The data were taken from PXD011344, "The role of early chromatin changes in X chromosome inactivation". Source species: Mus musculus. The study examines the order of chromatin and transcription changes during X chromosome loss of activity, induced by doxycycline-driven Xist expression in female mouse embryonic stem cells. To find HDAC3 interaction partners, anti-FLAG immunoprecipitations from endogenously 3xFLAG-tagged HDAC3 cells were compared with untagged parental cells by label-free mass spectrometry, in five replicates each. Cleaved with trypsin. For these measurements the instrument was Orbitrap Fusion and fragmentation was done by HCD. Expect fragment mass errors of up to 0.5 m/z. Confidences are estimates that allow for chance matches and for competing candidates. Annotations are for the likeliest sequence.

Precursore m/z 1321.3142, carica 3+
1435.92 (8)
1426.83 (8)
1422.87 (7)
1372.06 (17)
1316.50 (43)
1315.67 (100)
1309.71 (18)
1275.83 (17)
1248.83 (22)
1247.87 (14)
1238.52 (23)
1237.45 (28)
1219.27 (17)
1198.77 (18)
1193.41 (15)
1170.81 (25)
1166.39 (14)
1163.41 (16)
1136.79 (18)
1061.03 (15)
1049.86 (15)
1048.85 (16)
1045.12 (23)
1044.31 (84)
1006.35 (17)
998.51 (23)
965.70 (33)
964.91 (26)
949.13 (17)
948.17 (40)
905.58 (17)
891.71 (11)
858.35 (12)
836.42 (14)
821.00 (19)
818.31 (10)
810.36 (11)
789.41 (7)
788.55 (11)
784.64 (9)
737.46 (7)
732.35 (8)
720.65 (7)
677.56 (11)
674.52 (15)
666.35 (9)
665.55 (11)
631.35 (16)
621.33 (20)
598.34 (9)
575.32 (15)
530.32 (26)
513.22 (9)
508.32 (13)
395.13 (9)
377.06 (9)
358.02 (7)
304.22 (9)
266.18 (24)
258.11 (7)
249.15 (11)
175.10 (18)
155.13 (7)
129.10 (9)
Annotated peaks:
175.10,y1
304.22,y2
530.32,y4
631.35,y5
858.35,y7
674.52,y11^2
788.55,y13^2
905.58,y15^2
1048.85,y18^2
1163.41,y20^2
1198.77,y21^2
266.18,b2
395.13,b3
508.32,b4
621.33,b5
836.42,b7
677.56,b11^2
1372.06,b24^2
513.22,y4-NH3
249.15,b2-NH3
Peptide call: HQELLSQQQNFIVATQSAQSFLDQHSHNLTPEER as its M+1 isotope - likely